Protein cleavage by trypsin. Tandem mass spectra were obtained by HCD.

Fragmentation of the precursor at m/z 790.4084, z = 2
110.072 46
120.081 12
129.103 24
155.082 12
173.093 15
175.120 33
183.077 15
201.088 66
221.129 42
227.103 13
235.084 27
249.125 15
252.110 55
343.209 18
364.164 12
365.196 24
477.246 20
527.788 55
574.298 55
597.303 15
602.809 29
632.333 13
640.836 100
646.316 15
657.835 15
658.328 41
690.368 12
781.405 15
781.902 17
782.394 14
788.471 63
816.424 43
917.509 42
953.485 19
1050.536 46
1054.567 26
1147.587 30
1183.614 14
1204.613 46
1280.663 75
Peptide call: EAVPEHETQLASIR
ID confidence: very strong
Formula: C67H110N20O24
Precursor error: +1.3 ppm
Matched intensity: 49%
Bonds covered: 7 of 13
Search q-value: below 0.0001
Neutral mass: 1578.802 Da
Residues the ladder does not order: E1-A2, T8-I13
Peak identities:
- y(1), 175.120
- y(7), 788.471
- y(8), 917.509
- y(9), 1054.567
- y(9)²⁺, 527.788
- y(10), 1183.614
- y(11), 1280.663
- y(11)²⁺, 640.836
- y(12)²⁺, 690.368
- b(2), 201.088
- b(2)-H2O, 183.077
- a(2), 173.093
- p-H2O²⁺, 781.405
- p-NH3²⁺, 781.902
- internal PE, 227.103
- internal PEH, 364.164
- imm(H), 110.072